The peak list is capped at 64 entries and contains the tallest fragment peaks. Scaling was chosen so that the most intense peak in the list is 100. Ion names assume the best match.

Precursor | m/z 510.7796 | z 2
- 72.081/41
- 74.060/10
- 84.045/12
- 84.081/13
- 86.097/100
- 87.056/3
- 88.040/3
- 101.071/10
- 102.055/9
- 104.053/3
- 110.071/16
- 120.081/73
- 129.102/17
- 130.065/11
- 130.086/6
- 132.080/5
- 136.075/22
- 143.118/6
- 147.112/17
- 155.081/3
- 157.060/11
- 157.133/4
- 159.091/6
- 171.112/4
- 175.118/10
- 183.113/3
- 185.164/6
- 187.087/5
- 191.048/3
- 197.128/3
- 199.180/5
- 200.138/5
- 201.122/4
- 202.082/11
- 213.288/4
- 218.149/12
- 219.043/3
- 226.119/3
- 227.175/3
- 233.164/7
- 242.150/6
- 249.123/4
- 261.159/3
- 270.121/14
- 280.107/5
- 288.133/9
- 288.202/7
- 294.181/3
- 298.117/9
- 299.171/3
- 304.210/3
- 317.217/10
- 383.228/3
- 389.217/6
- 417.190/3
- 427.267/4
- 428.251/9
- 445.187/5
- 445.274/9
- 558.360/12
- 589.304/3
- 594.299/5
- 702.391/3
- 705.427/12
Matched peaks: 72.08 = imm(V) | 84.05 = imm(E-H2O) | 84.08 = imm(K-NH3) | 86.10 = imm(L/I) | 101.07 = imm(Q) | 102.06 = a1 | 120.08 = imm(F) | 129.10 = y1-H2O | 130.09 = y1-NH3 | 143.12 = internal VA-CO | 147.11 = y1 | 159.09 = imm(W) | 171.11 = internal VA | 200.14 = y2-H2O | 201.12 = y2-NH3 | 218.15 = y2 | 233.16 = internal FL-CO | 242.15 = internal LQ | 261.16 = internal FL | 288.13 = a2 | 298.12 = b2-H2O | 299.17 = internal QVA | 317.22 = y3 | 389.22 = internal FLQ | 427.27 = y4-H2O | 428.25 = y4-NH3 | 445.19 = b3-H2O | 445.27 = y4 | 558.36 = y5 | 705.43 = y6
Best candidate: EWFLQVAK - very strong, 99%
Formula: C50H73N11O12
Bonds covered: 6 of 7
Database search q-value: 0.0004
Measured neutral mass: 1019.545 Da

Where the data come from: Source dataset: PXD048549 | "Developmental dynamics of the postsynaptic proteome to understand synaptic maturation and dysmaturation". Species listed for the study: Callithrix jacchus and Mus musculus. The sample: health: normal; time: adult; extract: postsynaptic density fraction. The proteins had been digested by trypsin. Measured on Q Exactive HF-X (HCD).